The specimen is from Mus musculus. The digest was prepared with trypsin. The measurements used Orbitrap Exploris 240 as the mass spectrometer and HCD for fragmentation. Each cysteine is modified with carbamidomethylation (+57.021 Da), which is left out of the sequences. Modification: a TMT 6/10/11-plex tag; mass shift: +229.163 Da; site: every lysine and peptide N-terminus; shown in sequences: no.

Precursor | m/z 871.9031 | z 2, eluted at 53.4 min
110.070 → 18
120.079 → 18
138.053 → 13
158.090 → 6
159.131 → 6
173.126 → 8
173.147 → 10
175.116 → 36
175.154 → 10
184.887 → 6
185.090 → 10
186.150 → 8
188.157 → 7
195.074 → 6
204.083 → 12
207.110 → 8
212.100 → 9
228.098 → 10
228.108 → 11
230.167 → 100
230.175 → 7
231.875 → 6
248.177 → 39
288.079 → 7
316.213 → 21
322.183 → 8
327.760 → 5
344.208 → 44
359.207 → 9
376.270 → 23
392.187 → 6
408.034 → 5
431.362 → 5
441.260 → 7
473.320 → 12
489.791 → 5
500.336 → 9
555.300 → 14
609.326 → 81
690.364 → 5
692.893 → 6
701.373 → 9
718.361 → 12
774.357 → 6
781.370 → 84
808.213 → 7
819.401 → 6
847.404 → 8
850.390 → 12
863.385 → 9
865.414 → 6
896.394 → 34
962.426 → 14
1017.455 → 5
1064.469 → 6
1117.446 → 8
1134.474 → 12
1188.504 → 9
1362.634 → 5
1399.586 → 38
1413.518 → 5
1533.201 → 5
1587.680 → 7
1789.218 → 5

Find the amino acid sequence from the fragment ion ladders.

Since the precursor at m/z 871.9031 has charge 2+, its neutral mass is 1741.792 Da.

Starting from water plus a proton (19.018), the y series reads from the C-terminus:
y1 175.116: +156.098 = R
y2 322.183: +147.067 = F
y? 609.326: +287.143 = tentatively M + R, or T + W, order unknown
y? 781.370: +172.044 = tentatively D + G, order unknown
y? 896.394: +115.024 = tentatively D
y? 1188.504: +292.110 = tentatively E + Y, order unknown
y? 1399.586: +211.082 = tentatively N + P, order unknown
Final y -> MH+: 343.21 = N with the terminal +229.16

Starting from a proton (1.007), the b series reads from the N-terminus:
b1 344.208: +343.201 = N with the terminal +229.16
b2 441.260: +97.052 = P
b3 555.300: +114.040 = N
b4 718.361: +163.061 = Y
b5 847.404: +129.043 = E
b6 962.426: +115.022 = tentatively D
b8 1134.474: +172.048 = tentatively D + G, order unknown

Result: NPNYE(115.022 Da)(172.048 Da)(287.143 Da)FR, incomplete where a mass is shown.

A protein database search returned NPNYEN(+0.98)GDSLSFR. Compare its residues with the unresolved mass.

Gap 115.022 -> N(+0.98) (115.027)
Gap 172.048 -> GD (172.048)
Gap 287.143 -> SLS (287.148)
The whole peptide comes to 1741.811 Da, against 1741.792 measured.

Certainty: almost certain
Ion assignments: 175.116 -> y1, 322.183 -> y2, 609.326 -> y5, 781.370 -> y7, 896.394 -> y8, 1188.504 -> y10, 1399.586 -> y12, 344.208 -> b1, 441.260 -> b2, 555.300 -> b3, 718.361 -> b4, 847.404 -> b5, 962.426 -> b6, 1134.474 -> b8, 158.090 -> y1-NH3, 392.187 -> y3-NH3, 1117.446 -> b8-NH3, 316.213 -> a1, 690.364 -> a4, 819.401 -> a5, 863.385 -> parent-NH3++, 212.100 -> PN internal, 288.079 -> N(+0.98)GD internal, 120.079 -> imm. F, 230.167 -> intact tag